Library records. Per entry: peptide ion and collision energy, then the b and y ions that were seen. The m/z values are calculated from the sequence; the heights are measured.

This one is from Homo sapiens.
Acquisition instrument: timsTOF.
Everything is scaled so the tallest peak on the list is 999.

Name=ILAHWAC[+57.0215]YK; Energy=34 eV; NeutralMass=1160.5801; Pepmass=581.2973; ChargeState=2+
m/e	rel_int	label
310.176	999	y2
435.271	973	b4
470.207	897	y3
541.244	819	y4
621.351	551	b5
692.388	692	b6
727.323	999	y5
864.382	999	y6
935.419	320	y7
1048.503	768	y8
END

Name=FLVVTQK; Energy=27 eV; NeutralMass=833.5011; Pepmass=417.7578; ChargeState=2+
m/e	rel_int	label
261.160	277	b2
275.171	316	y2
360.228	182	b3
376.219	446	y3
475.287	299	y4
574.356	999	y5
687.440	221	y6
END

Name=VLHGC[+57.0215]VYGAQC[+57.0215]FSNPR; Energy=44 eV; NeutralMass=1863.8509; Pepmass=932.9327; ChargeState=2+
m/e	rel_int	label
567.271	999	b5
666.339	791	b6
780.346	493	y6
979.441	571	y8
1199.526	636	y10
END

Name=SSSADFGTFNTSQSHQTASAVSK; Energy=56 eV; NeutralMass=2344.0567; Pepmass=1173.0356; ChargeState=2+
m/e	rel_int	label
333.213	639	y3
404.250	976	y4
448.167	848	b5
491.282	895	y5
562.320	627	y6
652.257	593	b7
663.367	267	y7
753.305	511	b8
900.373	790	b9
928.485	685	y9
1015.517	627	y10
1115.464	906	b11
1230.607	999	y12
END

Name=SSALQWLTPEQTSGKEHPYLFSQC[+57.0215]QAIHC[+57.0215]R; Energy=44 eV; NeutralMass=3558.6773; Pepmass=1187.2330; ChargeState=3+
m/e	rel_int	label
359.193	459	b4
487.251	562	b5
673.330	539	b6
786.414	390	b7
887.462	425	b8
908.922	746	y14++
1159.510	299	y9
1241.616	896	b11
1337.119	781	y22++
1444.184	999	y24++
END

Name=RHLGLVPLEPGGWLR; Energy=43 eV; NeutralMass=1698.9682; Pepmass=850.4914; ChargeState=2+
m/e	rel_int	label
464.273	530	b4
531.304	566	y4
577.357	203	b5
676.425	911	b6
685.378	999	y6
886.562	433	b8
927.505	80	y8
1015.605	804	b9
1024.557	380	y9
1123.626	97	y10
1236.710	230	y11
END

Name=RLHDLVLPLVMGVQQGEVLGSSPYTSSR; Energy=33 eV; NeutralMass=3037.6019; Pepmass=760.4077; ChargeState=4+
m/e	rel_int	label
367.719	999	b6++
424.261	602	b7++
450.231	424	y4
472.787	910	b8++
522.278	212	b4
527.762	588	y10++
578.864	671	b10++
635.362	622	b5
644.384	527	b11++
672.895	472	b12++
710.347	260	y6
722.429	349	b13++
734.357	698	y14++
734.431	356	b6
786.458	588	b14++
797.379	712	y7
798.387	657	y15++
847.515	226	b7
850.487	62	b15++
884.411	390	y8
941.432	643	y9
943.519	616	b17++
993.054	568	b18++
1054.516	219	y10
1078.106	356	b20++
1165.138	547	b22++
END